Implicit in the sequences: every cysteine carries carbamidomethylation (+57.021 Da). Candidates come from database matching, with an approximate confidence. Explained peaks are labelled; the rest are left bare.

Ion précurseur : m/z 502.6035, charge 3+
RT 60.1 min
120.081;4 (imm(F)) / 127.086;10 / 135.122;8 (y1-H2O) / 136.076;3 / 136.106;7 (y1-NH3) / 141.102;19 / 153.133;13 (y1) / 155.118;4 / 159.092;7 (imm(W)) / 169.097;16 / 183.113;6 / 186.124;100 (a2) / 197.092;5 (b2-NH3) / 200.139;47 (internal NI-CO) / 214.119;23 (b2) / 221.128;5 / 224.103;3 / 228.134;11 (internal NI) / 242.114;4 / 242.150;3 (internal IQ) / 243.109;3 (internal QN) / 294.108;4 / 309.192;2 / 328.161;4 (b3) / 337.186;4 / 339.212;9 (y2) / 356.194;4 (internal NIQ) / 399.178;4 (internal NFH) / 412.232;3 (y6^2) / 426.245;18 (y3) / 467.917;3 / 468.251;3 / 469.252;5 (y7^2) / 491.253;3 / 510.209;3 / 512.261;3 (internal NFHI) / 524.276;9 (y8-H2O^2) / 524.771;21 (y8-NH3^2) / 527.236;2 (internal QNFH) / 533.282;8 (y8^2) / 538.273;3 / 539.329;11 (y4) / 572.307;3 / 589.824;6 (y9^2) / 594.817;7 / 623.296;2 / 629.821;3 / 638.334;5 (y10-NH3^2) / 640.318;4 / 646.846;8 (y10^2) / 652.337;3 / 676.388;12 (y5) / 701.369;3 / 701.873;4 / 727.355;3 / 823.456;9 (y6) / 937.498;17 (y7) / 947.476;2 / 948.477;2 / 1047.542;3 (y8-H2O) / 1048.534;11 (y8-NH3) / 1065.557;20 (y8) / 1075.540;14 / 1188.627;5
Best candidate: NVNIQNFHISWK(+6), probability 99%
Molecular formula: C63[13C]6H102N20O18 | Cleavages seen: 10 of 11 | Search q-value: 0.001 | Precursor neutral mass: 1504.789 Da | Order taken from the database: N1-V2

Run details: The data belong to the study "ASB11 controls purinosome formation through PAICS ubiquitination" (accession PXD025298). Taxon: Homo sapiens. Recorded for this sample: material: kidney cells; treatment: proteasome inhibitor MG132; dose: 1 mM; time: 16 hours; medium: SILAC DMEM with 10% dialyzed fetal bovine serum; extract: K-ε-GG ubiquitin remnant peptide enrichment; method: SILAC (heavy Arg10/Lys6 vs light), Orbitrap Elite; silac mix: ASB11 overexpression (heavy) vs empty vector (light). Protein digestion was performed with trypsin. The data were collected using HCD fragmentation.